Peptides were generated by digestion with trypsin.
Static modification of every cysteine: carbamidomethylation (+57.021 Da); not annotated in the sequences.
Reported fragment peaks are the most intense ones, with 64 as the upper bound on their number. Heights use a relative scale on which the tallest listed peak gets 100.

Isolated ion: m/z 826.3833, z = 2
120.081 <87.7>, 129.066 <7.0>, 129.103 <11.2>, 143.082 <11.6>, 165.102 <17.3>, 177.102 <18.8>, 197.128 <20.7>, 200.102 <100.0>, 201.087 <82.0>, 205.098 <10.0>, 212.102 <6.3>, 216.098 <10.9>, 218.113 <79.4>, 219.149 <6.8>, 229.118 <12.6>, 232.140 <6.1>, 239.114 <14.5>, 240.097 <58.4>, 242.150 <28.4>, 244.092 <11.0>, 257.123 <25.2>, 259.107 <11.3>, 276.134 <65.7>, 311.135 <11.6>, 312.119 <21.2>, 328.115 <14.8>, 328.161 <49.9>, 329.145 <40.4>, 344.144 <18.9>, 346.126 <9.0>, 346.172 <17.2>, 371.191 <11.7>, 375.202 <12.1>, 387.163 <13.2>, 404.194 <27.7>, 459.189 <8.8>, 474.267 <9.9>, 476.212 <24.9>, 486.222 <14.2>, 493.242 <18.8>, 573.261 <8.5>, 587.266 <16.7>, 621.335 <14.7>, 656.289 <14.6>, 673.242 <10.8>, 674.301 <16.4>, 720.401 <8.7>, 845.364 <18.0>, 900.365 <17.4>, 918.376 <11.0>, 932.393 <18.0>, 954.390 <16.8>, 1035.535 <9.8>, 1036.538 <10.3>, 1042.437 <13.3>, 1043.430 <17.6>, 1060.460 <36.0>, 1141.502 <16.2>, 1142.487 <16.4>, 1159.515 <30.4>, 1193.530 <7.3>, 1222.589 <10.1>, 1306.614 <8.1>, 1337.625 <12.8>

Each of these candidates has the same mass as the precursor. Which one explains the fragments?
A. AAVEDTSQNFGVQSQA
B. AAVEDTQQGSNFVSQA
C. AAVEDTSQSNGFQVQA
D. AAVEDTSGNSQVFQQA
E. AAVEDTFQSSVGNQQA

(D)

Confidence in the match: firm
Annotated peaks: {"y2-18": 200.102, "imm. F": 120.081, "y2-17": 201.087, "y2": 218.113, "internal FQ": 276.134, "y3-18": 328.161, "y3-17": 329.145, "b11": 1060.460, "b12": 1159.515, "b3": 242.150, "internal FQQ": 404.194, "internal QQ": 257.123, "y4-17": 476.212, "internal VED": 344.144, "y4": 493.242, "b9": 845.364, "b10": 932.393, "b11-17": 1043.430, "y3": 346.172, "b6": 587.266, "b12-17": 1142.487, "b7": 674.301, "b12-18": 1141.502, "internal EDT-18": 328.115, "b7-18": 656.289, "b5": 486.222, "b11-18": 1042.437, "internal GNSQ": 387.163, "internal VE": 229.118, "internal QVF": 375.202, "b4": 371.191, "b2": 143.082, "internal SQ": 216.098, "internal EDT": 346.126, "b13": 1306.614}